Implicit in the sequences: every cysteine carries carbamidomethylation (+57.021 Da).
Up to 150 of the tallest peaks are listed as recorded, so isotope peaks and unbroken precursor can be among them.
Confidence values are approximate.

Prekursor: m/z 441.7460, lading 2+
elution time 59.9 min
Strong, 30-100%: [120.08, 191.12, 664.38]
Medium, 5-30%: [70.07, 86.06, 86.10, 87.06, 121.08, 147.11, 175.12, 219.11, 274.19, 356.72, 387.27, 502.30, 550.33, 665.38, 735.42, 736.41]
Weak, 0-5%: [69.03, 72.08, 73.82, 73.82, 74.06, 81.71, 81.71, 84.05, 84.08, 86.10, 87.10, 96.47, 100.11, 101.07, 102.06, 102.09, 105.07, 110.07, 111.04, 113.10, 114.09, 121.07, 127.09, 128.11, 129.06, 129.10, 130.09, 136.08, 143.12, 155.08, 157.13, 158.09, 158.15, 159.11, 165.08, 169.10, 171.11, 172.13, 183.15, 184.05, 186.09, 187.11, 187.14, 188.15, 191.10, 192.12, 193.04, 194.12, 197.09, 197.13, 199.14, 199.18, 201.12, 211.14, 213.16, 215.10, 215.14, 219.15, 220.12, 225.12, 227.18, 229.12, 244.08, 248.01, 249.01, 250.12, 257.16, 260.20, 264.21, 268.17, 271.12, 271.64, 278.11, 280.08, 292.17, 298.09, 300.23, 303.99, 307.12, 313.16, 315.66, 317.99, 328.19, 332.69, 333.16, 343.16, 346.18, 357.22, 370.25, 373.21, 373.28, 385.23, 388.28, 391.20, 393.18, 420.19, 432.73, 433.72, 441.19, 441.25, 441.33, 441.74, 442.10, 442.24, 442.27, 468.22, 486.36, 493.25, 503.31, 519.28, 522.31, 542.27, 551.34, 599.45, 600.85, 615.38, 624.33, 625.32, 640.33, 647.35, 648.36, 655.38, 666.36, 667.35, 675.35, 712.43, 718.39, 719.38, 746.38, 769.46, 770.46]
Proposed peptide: FANYLVR
ID confidence: 99%
Competing matches: none
Modified residues: none
Cleavages seen: 6 of 6
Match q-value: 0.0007
Protein match: Phosphorylase b kinase regulatory subunit (WBGene00109427, A0A2A6D386)
Residues: 2027-2033
Measured neutral mass: 881.477 Da
Labelled peaks: 175.12 y1; 274.19 y2; 387.27 y3; 550.33 y4; 664.38 y5; 332.69 y5^2; 735.42 y6; 219.11 b2; 333.16 b3; 158.09 y1-NH3; 257.16 y2-NH3; 370.25 y3-NH3; 647.35 y5-NH3; 718.39 y6-NH3; 191.12 a2; 441.74 p^2; 186.09 int(AN); 213.16 int(LV); 250.12 int(NY-CO); 278.11 int(NY); 391.20 int(NYL); 72.08 Imm-V; 86.10 Imm-L/I; 87.06 Imm-N; 120.08 Imm-F; 136.08 Imm-Y; 87.10 Imm-L/I 13C; 121.08 Imm-F 13C; 192.12 a2 13C; 220.12 b2 13C; 388.28 y3 13C; 442.24 p^2 13C; 551.34 y4 13C; 648.36 y5-NH3 13C; 665.38 y5 13C; 736.41 y6 13C

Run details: The study covers Caenorhabditis briggsae and Pristionchus pacificus. Experimental condition: material: whole animals (gravid adults); genotype: wild type; treatment: IgG control (rabbit IgG); time: adult; extract: immunoprecipitation. Protease for the digest: trypsin. MS2 spectra: HCD, acquired on Q Exactive Plus.